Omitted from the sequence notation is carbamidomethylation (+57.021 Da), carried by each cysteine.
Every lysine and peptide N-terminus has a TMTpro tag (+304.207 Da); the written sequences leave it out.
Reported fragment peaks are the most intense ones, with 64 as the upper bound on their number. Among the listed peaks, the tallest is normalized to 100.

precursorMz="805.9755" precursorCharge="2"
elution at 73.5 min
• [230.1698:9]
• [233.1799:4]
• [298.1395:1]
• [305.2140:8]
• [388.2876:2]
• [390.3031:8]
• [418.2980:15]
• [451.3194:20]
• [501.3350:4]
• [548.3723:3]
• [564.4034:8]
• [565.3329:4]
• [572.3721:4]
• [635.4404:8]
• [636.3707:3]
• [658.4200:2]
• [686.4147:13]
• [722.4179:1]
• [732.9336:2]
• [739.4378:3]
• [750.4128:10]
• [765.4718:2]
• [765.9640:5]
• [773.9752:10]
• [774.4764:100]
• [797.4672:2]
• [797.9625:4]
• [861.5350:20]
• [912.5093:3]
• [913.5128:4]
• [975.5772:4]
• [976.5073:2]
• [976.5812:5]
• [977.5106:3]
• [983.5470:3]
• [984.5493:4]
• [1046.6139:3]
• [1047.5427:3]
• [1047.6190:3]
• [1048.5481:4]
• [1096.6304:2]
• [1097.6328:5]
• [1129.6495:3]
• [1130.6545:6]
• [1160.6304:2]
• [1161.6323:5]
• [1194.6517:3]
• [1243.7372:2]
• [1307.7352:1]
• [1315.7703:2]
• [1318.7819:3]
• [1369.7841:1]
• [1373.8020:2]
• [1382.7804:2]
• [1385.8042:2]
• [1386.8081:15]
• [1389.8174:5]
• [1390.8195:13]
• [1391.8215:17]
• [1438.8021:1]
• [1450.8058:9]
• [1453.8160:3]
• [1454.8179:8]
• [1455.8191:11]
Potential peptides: {"LM(ox)ANPEALK": "confident"}
Matched intensity: 39% | Backbone bonds with an ion: 7 of 8 | Protein match: Guanylate-binding protein 1 (GBP1, P32455) | Taxon: Homo sapiens | Neutral mass: 1609.936 Da | Residues the ladder does not order: P5-E6
Assigned peaks: [(451.3194, "y1"), (564.4034, "y2"), (635.4404, "y3"), (861.5350, "y5"), (975.5772, "y6"), (1046.6139, "y7"), (418.2980, "b1"), (565.3329, "b2"), (636.3707, "b3"), (750.4128, "b4"), (976.5073, "b6"), (1047.5427, "b7"), (1160.6304, "b8"), (1129.6495, "y8-CH4SO"), (501.3350, "b2-CH4SO"), (572.3721, "b3-CH4SO"), (686.4147, "b4-CH4SO"), (912.5093, "b6-CH4SO"), (983.5470, "b7-CH4SO"), (1096.6304, "b8-CH4SO"), (390.3031, "a1"), (722.4179, "a4"), (773.9752, "parent-CH4SO++"), (797.4672, "parent-NH3++"), (298.1395, "PEA internal"), (305.2140, "whole tag"), (913.5128, "b6-CH4SO isotope"), (1047.6190, "y7 isotope")]

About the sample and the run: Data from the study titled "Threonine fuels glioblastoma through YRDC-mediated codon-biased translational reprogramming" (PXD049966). The sample under study is from Homo sapiens. The sample: strain: GSC456; material: glioblastoma stem cells; health: glioblastoma; fraction: 04. enzyme=trypsin. How were the spectra acquired? On Orbitrap Fusion Lumos, using HCD.